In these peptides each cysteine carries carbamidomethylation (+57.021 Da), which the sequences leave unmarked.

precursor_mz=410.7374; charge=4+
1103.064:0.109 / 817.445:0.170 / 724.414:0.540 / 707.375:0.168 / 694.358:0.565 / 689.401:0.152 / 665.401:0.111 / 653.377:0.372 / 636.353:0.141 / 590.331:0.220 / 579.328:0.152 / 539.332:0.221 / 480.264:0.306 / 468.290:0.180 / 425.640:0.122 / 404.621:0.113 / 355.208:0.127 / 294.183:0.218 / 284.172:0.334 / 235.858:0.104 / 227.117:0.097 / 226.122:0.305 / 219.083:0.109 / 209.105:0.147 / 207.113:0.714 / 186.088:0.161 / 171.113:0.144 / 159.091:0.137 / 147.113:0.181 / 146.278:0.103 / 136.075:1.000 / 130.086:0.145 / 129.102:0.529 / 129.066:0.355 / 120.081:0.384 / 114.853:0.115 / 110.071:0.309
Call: AYQKVVAGVANALAHK
Confidence in the match: high, 99%
Molecular formula: C74H122N22O20; Theoretical neutral mass: 1638.9206 Da; Backbone bonds with an ion: 9 of 15; Peptide ends: one end was not made by the enzyme
Matched peaks:
1103.064:0.109 ? / 817.445:0.170 ? / 724.414:0.540 y_7 / 707.375:0.168 y_7-NH3 / 694.358:0.565 ? / 689.401:0.152 b_6 / 665.401:0.111 ? / 653.377:0.372 y_6 / 636.353:0.141 y_6-NH3 / 590.331:0.220 b_5 / 579.328:0.152 ? / 539.332:0.221 y_5 / 480.264:0.306 ? / 468.290:0.180 y_4 / 425.640:0.122 ? / 404.621:0.113 ? / 355.208:0.127 y_3 / 294.183:0.218 ? / 284.172:0.334 y_2 / 235.858:0.104 ? / 227.117:0.097 ? / 226.122:0.305 ? / 219.083:0.109 ? / 209.105:0.147 internal AH / 207.113:0.714 a_2 / 186.088:0.161 internal AN / 171.113:0.144 internal VA / 159.091:0.137 ? / 147.113:0.181 y_1 / 146.278:0.103 ? / 136.075:1.000 Y immonium / 130.086:0.145 y_1-NH3 / 129.102:0.529 y_1-H2O / 129.066:0.355 internal AG / 120.081:0.384 ? / 114.853:0.115 ? / 110.071:0.309 H immonium

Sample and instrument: The biological source of the sample is Homo sapiens. Recorded for this sample: material: hemodialysis membrane eluate; clinical group: end stage renal disease; treatment: hemodialysis; extract: chaotropic buffer elution; time: day 9; method: Orbitrap Exploris 480 with FAIMS. The proteins had been digested by trypsin. Fragmentation | HCD.